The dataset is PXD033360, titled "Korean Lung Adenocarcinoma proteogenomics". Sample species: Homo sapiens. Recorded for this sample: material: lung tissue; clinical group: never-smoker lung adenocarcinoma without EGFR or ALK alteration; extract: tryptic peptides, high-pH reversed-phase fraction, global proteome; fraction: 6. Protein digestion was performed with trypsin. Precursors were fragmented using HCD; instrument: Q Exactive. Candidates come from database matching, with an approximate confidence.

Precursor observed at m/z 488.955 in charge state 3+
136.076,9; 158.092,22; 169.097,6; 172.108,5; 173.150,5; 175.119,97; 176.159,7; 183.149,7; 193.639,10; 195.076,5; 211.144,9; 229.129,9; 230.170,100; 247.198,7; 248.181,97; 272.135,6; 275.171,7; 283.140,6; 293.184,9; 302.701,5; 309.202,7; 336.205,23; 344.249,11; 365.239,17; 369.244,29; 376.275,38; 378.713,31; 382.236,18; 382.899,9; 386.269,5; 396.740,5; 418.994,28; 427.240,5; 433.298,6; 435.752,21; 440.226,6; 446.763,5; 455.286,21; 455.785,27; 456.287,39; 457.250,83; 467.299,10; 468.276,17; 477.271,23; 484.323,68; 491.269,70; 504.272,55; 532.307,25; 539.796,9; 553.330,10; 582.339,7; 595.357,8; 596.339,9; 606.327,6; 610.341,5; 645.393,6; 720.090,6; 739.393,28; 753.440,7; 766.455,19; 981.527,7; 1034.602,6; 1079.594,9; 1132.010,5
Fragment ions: 175.119 is y1 +R | 484.323 is y4 +PLV | 766.455 is y7 +GPQ | 386.269 is b1 +[+229.1629]-R | 193.639 is b1²⁺ | 378.713 is b5²⁺ | 427.240 is b6²⁺ +P | 981.527 is b7 +Q | 491.269 is b7²⁺ | 539.796 is b8²⁺ +P | 596.339 is b9²⁺ +L | 158.092 is y1-NH3 | 467.299 is y4-NH3 | 595.357 is y5-NH3 | 553.330 is b3-NH3 | 739.393 is b5-NH3 | 283.140 is internal-GPQ | 230.170 is whole tag
Call: [+229.1629]-RPSEGPQPLVR
Confidence in the match: 99%
Alternative assignments: none
Modified residues: a TMT 6/10/11-plex tag on the N-terminus | Chemical formula: C61[13C]4H110N19[15N]O18 | Calculated monoisotopic mass: 1463.8412 Da | Share of listed intensity explained: 40% | Backbone bonds with an ion: 8 of 10 | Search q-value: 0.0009 | Species: Homo sapiens